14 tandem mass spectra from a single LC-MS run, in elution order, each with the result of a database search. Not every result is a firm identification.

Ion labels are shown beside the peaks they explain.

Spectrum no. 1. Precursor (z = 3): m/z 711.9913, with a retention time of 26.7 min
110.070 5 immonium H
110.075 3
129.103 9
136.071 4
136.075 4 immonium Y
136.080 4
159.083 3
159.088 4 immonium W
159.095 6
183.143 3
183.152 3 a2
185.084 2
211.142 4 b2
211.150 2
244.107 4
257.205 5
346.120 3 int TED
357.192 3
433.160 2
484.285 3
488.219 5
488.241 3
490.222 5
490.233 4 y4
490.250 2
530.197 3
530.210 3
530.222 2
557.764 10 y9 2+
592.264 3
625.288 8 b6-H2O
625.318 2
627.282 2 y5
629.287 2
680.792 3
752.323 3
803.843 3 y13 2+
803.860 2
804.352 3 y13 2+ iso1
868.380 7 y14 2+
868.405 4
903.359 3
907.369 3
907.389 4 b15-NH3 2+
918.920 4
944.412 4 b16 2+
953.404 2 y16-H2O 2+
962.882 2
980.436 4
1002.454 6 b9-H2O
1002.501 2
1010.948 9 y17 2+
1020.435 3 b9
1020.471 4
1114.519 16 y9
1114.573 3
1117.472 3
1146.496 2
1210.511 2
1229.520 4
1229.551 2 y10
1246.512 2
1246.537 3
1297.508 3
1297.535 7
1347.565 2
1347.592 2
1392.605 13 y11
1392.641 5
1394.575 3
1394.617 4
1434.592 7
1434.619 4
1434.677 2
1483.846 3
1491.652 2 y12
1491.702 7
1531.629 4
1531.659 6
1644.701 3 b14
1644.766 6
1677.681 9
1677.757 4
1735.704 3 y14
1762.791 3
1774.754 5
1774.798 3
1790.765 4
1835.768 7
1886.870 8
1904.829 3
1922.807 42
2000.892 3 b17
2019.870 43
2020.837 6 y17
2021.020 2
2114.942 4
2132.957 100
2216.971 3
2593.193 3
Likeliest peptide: LPSTEDVYDCRVEHWGLD [99%]
Chemical formula: C93H136N24O32S
Species: Homo sapiens
Residues the ladder does not order: S3-T4, C10-E13, W15-G16

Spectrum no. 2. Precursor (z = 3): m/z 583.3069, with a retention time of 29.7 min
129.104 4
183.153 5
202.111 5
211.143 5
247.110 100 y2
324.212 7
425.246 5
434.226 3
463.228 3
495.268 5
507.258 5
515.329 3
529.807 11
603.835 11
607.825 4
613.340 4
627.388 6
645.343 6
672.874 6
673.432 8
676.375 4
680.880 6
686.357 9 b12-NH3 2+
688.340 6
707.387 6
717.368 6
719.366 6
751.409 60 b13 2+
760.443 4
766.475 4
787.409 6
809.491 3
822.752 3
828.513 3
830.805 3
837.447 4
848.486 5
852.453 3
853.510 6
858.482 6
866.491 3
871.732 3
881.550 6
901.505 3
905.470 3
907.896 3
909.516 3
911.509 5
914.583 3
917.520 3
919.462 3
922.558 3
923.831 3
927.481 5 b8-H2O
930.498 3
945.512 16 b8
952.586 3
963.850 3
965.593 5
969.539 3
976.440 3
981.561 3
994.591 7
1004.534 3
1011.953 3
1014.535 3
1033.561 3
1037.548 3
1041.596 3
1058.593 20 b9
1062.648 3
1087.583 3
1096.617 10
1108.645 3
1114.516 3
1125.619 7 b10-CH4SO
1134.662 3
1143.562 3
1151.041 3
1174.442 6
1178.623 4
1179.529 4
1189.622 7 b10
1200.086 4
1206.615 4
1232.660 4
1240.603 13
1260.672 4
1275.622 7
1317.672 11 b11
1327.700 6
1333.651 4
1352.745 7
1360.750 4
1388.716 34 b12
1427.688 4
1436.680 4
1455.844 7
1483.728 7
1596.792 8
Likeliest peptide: KM(ox)RMATPLLMQALPM [45%]; else KMRM(ox)ATPLLMQALPM [35%]; else KMRMATP(ox)LLMQALPM [5%]
Localization is not certain.
Species: Homo sapiens

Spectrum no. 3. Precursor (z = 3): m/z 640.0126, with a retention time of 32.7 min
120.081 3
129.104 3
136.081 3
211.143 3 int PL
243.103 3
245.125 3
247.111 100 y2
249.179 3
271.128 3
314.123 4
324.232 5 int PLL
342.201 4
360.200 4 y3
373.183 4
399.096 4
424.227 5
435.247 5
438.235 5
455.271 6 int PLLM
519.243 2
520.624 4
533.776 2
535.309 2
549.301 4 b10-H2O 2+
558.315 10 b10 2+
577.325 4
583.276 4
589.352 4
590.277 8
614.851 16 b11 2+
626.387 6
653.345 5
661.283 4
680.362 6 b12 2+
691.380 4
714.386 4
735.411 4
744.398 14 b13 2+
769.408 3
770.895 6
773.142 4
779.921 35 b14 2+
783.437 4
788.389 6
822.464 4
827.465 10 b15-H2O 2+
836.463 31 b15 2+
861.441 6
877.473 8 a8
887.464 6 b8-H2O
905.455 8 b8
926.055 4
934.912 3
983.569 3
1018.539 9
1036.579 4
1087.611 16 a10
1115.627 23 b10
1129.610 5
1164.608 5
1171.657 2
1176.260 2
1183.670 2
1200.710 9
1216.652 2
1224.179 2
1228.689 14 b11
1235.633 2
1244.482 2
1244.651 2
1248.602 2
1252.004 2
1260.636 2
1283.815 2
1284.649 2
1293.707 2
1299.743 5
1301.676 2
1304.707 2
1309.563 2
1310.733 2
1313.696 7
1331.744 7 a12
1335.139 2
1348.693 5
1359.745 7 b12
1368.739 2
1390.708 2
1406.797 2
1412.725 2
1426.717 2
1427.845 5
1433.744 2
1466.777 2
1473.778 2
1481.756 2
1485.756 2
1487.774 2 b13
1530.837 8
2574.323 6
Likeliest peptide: VSKMRMATPLLMQALPM [90%]
Chemical formula: C83H148N22O21S4
Species: Homo sapiens
Residues the ladder does not order: V1-T8, P9-L10, P16-M17

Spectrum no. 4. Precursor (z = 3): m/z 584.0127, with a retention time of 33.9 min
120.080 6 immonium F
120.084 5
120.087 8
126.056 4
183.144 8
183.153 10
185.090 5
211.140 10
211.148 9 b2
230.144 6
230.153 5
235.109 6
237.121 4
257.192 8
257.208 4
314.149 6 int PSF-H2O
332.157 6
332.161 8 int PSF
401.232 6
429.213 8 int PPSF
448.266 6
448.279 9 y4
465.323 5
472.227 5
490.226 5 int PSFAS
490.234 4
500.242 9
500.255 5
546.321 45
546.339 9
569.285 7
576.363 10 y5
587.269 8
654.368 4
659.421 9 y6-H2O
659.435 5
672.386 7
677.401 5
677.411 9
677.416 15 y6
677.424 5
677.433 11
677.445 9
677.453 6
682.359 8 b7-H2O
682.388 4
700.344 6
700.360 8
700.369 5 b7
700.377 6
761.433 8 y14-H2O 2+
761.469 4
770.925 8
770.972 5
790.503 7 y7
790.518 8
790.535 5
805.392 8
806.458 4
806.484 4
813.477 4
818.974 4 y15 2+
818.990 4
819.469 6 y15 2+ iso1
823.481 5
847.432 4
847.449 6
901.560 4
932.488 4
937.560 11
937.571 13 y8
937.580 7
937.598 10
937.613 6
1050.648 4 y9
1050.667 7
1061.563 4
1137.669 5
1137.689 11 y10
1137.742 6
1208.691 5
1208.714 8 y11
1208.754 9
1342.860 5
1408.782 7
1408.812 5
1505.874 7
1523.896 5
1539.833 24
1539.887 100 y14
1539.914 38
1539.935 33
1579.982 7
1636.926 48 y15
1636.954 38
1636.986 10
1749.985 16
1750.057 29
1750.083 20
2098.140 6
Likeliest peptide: IPPSFASIFLTKSTKL [99%]
Chemical formula: C84H136N18O22
Residues the ladder does not order: P3-F5, S13-L16

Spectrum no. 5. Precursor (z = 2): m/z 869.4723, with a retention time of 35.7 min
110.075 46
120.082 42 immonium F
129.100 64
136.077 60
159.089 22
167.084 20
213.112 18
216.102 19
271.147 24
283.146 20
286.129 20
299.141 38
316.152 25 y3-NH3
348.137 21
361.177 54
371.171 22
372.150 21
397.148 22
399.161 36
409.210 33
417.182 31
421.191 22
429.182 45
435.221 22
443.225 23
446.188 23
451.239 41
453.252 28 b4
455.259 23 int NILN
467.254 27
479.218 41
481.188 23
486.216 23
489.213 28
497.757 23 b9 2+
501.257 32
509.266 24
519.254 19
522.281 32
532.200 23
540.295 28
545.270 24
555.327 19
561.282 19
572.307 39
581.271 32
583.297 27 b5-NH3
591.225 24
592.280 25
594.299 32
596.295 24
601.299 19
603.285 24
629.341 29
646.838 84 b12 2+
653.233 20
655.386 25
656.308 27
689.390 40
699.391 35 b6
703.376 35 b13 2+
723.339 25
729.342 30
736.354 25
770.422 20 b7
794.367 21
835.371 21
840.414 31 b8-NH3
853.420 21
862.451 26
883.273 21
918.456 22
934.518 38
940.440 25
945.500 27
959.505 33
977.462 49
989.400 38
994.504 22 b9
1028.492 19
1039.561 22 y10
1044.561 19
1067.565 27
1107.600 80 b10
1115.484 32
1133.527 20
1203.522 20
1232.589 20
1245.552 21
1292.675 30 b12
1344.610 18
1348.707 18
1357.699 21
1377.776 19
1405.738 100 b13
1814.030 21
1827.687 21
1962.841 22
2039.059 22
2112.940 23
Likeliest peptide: (pyro)-QVKNFVASHIANILNS [90%]
Chemical formula: C78H124N22O23
Species: Homo sapiens
Residues the ladder does not order: Q1-N4, F5-V6, S8-H9, A11-N12, L14-S16

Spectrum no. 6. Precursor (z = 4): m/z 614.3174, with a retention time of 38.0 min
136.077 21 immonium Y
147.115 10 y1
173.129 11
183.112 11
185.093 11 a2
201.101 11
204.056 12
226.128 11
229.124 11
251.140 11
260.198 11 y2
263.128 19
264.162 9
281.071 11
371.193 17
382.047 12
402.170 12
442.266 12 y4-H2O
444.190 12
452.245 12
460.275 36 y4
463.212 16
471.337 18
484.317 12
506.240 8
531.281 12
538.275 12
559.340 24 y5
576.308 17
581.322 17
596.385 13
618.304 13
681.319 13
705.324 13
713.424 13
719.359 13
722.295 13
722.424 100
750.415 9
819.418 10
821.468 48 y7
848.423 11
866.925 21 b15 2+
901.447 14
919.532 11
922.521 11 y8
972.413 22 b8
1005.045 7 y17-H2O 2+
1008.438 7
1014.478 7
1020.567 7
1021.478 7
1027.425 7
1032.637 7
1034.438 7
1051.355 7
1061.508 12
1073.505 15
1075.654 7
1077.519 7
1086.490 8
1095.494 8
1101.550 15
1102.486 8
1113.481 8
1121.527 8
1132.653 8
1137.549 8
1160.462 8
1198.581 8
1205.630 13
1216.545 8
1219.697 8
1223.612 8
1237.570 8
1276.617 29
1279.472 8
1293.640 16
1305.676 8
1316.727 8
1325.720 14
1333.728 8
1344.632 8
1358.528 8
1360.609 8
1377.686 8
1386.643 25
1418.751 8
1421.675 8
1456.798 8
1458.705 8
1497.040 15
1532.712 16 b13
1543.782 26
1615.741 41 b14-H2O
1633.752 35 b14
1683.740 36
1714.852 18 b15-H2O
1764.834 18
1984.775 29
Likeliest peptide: DPQSSWDRVKDFATVYVEAIK [90%]
Chemical formula: C111H168N28O35
Species: Bos taurus
Residues the ladder does not order: D1-R8, V9-A13, E18-A19

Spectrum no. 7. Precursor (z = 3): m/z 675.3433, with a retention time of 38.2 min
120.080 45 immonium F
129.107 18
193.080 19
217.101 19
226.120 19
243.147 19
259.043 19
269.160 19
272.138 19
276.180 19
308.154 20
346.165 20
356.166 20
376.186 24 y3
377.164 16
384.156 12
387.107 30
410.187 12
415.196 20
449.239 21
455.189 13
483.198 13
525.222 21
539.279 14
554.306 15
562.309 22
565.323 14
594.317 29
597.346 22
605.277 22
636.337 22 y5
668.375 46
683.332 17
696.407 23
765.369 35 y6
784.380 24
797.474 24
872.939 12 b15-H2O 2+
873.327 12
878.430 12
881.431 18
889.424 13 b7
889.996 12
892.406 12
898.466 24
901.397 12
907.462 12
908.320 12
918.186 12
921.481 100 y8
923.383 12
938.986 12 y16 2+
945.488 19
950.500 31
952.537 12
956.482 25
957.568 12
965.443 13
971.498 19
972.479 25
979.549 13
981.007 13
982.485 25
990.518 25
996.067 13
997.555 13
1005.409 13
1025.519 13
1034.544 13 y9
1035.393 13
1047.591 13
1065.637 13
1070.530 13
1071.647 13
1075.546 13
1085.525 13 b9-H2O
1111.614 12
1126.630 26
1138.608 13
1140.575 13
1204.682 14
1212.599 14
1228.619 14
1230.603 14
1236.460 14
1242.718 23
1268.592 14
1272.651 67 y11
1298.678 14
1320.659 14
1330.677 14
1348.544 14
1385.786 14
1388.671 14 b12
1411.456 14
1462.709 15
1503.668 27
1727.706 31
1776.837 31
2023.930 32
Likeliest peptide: FDTQLFHTIGVEFLNKD [99%]
Chemical formula: C94H138N22O28
Species: Homo sapiens
Residues the ladder does not order: D2-F6, G10-V11, F13-L14, N15-D17

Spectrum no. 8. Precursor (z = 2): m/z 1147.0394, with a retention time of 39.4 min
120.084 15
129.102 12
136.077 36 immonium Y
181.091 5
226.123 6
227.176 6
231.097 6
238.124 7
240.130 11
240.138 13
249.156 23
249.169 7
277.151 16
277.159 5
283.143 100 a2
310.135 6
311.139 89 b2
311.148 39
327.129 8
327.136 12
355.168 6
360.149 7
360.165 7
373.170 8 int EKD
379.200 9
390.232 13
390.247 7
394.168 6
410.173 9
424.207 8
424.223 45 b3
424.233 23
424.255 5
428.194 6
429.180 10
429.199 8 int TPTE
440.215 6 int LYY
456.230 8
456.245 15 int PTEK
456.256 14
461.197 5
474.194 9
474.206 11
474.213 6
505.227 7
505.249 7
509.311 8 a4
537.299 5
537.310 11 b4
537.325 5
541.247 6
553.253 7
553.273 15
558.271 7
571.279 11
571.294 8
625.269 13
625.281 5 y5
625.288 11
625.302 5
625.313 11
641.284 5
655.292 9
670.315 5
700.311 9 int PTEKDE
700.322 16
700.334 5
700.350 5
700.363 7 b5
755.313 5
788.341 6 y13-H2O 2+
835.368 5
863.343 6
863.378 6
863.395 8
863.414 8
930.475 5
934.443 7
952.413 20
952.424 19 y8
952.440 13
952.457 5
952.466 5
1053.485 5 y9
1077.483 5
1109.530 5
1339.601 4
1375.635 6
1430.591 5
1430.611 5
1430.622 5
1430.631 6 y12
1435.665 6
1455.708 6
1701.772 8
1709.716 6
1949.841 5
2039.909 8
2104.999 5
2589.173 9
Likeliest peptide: FYLLYYTEFTPTEKDEYA [90%]
Chemical formula: C111H149N19O34
Species: Homo sapiens
Residues the ladder does not order: F1-Y2, T7-F9, P11-E13, K14-A18

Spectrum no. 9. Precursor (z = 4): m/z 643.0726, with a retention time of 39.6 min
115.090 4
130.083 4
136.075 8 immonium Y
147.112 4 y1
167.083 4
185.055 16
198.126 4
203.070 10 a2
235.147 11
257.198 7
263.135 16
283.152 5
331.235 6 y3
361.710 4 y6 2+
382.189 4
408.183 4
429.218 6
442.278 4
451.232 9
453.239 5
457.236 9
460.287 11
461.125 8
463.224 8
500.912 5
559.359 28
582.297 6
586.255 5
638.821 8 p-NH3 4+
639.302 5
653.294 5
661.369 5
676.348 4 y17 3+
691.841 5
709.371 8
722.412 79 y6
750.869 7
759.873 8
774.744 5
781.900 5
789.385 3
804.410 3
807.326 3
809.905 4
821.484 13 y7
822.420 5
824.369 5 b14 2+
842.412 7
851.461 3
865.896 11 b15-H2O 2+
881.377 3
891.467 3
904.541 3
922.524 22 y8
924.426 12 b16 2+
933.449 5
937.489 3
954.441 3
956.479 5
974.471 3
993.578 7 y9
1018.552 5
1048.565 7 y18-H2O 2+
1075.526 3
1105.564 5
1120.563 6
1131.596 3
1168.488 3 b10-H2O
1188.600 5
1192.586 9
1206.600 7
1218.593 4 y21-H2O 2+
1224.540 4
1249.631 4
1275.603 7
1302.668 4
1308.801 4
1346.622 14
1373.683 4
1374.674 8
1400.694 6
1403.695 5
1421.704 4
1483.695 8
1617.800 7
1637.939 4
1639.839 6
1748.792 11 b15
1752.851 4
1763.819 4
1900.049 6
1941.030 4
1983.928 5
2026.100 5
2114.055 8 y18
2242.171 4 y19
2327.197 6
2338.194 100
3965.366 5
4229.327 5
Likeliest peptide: DDPQSSWDRVKDFATVYVEAIK [90%]
Chemical formula: C115H173N29O38
Species: Bos taurus
Residues the ladder does not order: D1-P3, S6-F13, Y17-E19, A20-I21

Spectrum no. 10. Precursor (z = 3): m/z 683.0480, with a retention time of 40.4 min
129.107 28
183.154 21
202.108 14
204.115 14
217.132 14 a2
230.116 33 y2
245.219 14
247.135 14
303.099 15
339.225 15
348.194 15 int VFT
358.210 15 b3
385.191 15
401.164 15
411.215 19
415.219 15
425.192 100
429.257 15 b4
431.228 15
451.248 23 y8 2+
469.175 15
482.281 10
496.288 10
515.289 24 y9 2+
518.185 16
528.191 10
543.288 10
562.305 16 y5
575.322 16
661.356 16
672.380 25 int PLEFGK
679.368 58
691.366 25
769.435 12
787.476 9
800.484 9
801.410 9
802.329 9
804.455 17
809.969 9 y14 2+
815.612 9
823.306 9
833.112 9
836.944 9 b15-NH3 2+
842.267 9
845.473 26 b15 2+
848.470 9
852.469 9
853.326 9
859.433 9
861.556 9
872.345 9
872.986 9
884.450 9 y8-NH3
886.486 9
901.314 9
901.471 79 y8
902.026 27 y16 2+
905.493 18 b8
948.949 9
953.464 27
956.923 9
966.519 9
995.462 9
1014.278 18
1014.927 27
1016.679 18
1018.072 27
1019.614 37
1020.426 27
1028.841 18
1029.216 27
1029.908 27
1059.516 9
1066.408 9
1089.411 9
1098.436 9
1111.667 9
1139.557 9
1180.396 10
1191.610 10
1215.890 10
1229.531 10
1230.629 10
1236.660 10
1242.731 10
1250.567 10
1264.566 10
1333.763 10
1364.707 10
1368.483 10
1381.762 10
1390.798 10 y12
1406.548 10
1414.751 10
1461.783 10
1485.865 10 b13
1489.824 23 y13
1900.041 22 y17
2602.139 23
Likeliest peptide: FPIAEVFTLKPLEFGKPN [99%]
Chemical formula: C100H151N21O25
Species: Homo sapiens
Residues the ladder does not order: F7-T8, P11-E13, F14-G15, P17-N18

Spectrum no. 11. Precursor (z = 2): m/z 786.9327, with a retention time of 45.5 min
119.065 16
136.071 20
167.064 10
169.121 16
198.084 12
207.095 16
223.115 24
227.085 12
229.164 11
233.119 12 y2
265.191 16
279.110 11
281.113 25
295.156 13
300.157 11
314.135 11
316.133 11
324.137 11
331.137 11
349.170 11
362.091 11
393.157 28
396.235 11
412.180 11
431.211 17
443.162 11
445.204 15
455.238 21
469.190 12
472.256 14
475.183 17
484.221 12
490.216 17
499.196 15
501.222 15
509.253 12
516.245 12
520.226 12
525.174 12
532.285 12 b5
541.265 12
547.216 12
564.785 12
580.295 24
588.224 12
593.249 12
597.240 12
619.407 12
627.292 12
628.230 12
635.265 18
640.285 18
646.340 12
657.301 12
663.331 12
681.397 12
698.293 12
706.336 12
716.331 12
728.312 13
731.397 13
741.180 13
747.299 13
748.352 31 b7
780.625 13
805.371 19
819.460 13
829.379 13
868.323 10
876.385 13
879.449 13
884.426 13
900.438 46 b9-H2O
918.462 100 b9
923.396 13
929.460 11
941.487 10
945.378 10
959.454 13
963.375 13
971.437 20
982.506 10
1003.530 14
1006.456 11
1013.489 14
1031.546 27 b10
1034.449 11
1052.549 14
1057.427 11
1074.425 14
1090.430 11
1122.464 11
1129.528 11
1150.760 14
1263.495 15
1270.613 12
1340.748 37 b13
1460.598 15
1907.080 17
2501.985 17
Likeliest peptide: IPSSFTDVALPVLVD [90%]
Chemical formula: C73H117N15O23
Species: Homo sapiens
Residues the ladder does not order: I1-F5, T6-D7, V8-A9, P11-L13, V14-D15

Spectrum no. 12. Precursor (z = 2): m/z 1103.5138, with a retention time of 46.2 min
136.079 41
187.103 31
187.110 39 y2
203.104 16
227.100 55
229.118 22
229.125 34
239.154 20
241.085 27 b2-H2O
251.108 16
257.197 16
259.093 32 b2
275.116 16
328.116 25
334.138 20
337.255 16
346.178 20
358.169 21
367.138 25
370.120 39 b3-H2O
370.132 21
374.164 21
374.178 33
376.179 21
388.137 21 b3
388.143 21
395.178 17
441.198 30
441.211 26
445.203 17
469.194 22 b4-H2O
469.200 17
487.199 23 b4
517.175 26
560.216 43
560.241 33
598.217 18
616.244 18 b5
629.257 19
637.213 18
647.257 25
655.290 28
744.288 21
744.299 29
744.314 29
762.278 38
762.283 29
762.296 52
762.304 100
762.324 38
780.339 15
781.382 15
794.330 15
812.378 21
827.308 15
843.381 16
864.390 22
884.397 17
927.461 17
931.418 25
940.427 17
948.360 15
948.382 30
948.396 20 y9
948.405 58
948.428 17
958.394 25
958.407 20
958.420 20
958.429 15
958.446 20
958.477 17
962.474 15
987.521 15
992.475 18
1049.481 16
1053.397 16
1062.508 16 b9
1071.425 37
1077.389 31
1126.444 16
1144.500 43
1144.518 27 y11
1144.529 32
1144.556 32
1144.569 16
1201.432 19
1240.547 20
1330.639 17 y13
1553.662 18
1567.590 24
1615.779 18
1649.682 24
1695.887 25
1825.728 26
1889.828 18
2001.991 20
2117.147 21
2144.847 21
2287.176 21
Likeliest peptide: EEEVEFISVPVPEFADSDPA [90%]
Chemical formula: C99H144N20O37
Species: Homo sapiens
Residues the ladder does not order: F6-I7, S8-V9, P10-V11, P12-D18, P19-A20

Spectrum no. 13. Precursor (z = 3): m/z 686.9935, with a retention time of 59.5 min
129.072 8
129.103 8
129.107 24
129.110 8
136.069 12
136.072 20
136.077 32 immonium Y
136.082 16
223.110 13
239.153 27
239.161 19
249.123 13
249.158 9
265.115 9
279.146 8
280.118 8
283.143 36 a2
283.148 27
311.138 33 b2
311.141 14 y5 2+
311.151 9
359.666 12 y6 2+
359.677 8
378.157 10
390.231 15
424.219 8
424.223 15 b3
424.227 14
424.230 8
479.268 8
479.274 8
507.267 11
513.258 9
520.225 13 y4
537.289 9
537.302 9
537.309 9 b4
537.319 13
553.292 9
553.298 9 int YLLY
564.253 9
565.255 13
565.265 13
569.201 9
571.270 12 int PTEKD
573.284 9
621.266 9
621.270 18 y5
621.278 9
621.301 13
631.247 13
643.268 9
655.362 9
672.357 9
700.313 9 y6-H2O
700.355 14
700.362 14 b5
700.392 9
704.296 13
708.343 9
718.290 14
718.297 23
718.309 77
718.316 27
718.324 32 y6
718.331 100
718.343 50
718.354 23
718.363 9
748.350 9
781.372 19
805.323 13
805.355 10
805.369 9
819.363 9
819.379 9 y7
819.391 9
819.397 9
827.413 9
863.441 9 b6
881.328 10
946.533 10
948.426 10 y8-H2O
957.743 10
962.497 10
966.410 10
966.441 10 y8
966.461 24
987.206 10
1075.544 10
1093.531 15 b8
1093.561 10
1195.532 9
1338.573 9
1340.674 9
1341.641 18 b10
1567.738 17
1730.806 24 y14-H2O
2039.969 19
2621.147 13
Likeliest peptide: FYLLYYTEFTPTEKDE [99%]
Chemical formula: C99H135N17O31
Species: Homo sapiens
Residues the ladder does not order: F1-Y2, T7-E8, E13-E16

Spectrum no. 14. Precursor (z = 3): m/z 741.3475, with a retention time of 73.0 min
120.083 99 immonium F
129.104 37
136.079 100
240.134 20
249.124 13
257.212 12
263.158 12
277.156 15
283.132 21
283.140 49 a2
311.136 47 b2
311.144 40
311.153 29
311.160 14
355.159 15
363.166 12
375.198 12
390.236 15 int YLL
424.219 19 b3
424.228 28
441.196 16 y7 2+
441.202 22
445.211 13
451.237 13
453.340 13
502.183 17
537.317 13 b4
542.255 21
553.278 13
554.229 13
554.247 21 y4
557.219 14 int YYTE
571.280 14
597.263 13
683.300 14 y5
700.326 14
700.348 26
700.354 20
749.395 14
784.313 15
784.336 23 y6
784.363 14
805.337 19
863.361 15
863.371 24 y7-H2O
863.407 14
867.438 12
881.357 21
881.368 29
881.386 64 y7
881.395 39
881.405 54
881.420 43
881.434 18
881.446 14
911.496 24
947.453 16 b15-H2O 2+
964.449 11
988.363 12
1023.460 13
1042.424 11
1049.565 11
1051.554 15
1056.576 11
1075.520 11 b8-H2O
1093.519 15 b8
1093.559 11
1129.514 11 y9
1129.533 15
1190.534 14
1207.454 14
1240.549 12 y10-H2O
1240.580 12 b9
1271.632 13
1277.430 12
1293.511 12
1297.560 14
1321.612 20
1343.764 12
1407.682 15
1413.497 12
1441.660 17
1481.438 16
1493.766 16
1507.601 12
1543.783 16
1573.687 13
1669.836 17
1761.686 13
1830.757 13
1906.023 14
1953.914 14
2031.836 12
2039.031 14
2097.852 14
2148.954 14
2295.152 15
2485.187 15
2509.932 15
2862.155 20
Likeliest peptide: FYLLYYTEFTPTEKDEY [99%]
Chemical formula: C108H144N18O33
Species: Homo sapiens
Residues the ladder does not order: F1-Y2, Y5-E8, K14-Y17

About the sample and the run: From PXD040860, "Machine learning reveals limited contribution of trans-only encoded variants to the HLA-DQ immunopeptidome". Sample from Homo sapiens. Proteolytic digestion was not part of the sample preparation. Acquired on TripleTOF 5600.